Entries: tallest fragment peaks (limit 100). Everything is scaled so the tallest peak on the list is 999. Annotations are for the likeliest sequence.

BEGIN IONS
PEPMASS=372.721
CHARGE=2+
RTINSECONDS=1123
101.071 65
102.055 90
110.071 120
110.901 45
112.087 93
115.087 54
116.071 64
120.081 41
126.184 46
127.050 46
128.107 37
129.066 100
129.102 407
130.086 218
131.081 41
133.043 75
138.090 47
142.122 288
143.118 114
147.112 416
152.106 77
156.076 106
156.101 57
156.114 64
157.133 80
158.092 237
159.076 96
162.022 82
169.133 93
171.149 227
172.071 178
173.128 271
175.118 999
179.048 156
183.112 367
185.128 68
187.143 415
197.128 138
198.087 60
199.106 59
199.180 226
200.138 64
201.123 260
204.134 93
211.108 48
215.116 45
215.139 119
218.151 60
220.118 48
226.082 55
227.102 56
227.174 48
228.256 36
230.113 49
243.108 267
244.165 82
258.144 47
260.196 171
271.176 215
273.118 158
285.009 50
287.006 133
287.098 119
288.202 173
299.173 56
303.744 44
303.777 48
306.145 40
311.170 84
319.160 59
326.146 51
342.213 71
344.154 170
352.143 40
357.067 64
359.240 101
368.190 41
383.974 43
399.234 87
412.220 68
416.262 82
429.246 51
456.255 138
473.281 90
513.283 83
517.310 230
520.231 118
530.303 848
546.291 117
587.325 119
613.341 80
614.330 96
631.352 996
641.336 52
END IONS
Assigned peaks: 112.09 imm(R-NH3), 158.09 y1-NH3, 175.12 y1, 187.14 a2, 197.13 b2-H2O, 215.14 b2, 243.11 internal GNA, 244.17 a3, 271.18 y2-NH3, 273.12 internal TGN, 288.20 y2, 299.17 internal NAL, 342.21 y3-NH3, 344.15 internal TGNA, 359.24 y3, 368.19 b4-H2O, 456.26 y4-NH3, 473.28 y4, 513.28 y5-NH3, 530.30 y5, 613.34 y6-H2O, 614.33 y6-NH3, 631.35 y6
Candidate: ITGNALR [firm]
Calculated mass: 743.4290 Da
Intensity explained: 43%
Cleavages seen: 6 of 6
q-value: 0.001
Order taken from the database: none

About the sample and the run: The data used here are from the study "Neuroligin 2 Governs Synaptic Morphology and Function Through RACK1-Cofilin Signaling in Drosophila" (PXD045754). The sample was sourced from Drosophila melanogaster. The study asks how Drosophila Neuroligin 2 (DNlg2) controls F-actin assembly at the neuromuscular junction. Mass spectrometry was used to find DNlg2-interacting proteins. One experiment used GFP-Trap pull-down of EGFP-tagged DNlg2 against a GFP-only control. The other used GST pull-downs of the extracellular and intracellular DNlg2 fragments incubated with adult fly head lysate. Recorded for this sample: extract: affinity pull-down. Digestion: trypsin. The peptide ions were fragmented by HCD; the mass spectrometer was Q Exactive.